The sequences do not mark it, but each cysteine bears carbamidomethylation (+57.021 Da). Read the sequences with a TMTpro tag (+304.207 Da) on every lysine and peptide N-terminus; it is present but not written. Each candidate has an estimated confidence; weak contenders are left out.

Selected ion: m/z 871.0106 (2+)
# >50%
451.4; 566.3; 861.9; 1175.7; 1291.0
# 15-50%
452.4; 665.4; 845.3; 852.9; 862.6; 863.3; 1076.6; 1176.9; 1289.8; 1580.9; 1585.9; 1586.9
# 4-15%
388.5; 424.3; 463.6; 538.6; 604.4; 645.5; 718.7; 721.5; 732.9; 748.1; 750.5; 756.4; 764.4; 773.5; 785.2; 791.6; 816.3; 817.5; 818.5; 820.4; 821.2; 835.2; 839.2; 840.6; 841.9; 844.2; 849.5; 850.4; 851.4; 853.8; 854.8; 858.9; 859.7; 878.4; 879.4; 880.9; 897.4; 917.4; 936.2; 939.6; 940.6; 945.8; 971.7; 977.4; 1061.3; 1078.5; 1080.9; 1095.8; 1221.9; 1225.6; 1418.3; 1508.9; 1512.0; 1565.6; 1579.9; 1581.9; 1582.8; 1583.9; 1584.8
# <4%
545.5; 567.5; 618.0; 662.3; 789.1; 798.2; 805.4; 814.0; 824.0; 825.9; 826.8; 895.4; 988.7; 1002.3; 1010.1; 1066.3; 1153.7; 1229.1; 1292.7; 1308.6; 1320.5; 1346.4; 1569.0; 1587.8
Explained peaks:
451.4: y1 +K
665.4: y3 +VD
764.4: y4 +V
878.4: y5 +N
1175.7: y8 +PSL
1289.8: y9 +N
750.5: b4
977.4: b6 +LN
1076.6: b7 +V
1291.0: b9 +VD
845.3: b5-H2O
424.3: a1
566.3: y2 or b2
861.9: p-H2O^2
879.4: y5 13C
1176.9: y8 13C
Ranking:
1) FNPSLNVVDK (confidence 0.99)
PTMs: only the fixed ones | Calculated monoisotopic mass: 1740.0067 Da | Mass error: -0.0 ppm | Bonds covered: 7 of 9 | Order not fixed by the main ion series: P3-S4, V8-D9

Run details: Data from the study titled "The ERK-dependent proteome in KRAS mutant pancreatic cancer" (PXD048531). Sample origin: Homo sapiens. Conditions of this sample: material: cultured cells; health: pancreatic ductal adenocarcinoma (KRAS mutant); extract: total peptides (global proteome); multiplexed conditions: SCH772984 1 uM vs vehicle (DMSO), 1 h and 24 h; fraction: 15. Digestion of the proteins employed trypsin. Recorded with CID fragmentation (instrument: Orbitrap Fusion Lumos). Fragments were measured at unit resolution, so match them within 0.5 m/z.